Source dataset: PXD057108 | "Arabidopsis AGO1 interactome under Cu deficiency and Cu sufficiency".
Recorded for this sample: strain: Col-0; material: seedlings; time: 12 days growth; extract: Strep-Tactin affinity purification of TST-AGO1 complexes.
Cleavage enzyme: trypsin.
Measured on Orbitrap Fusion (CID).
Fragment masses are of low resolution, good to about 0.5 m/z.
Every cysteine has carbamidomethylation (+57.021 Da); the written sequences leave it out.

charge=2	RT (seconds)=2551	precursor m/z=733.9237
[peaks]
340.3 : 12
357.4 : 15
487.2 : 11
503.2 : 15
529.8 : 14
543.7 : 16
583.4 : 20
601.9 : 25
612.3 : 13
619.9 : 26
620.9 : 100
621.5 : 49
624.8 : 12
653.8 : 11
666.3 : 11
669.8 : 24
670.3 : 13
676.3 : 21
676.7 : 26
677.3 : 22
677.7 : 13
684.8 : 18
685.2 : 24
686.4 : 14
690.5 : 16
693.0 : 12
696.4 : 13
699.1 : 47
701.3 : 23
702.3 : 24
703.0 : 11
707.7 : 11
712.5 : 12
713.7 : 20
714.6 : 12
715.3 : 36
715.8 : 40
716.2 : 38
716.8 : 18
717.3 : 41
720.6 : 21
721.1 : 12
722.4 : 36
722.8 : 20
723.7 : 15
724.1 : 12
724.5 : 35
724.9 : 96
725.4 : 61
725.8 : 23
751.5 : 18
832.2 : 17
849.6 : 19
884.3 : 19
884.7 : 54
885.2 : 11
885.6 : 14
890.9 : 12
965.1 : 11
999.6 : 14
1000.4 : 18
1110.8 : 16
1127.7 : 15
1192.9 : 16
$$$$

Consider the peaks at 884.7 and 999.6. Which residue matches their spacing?
That is a gap of 114.9, so it matches aspartate (D) (residue mass 115.0).

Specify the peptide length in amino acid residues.
12 residues.

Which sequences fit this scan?
LLLQDPFHEVKK 99%

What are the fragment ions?
340.3 is b3, 503.2 is y4, 583.4 is b5, 620.9 is y10++, 677.3 is y11++, 724.9 is prec-H2O++, 884.7 is y7, 999.6 is y8, 1127.7 is y9

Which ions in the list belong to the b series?
b3 and b5.

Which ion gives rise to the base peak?
That peak, m/z 620.9, is y10++: the last 10 residues (LQDPFHEVKK), charge 2+.

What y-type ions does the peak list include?
y4, y7, y8, y9, y10 and y11.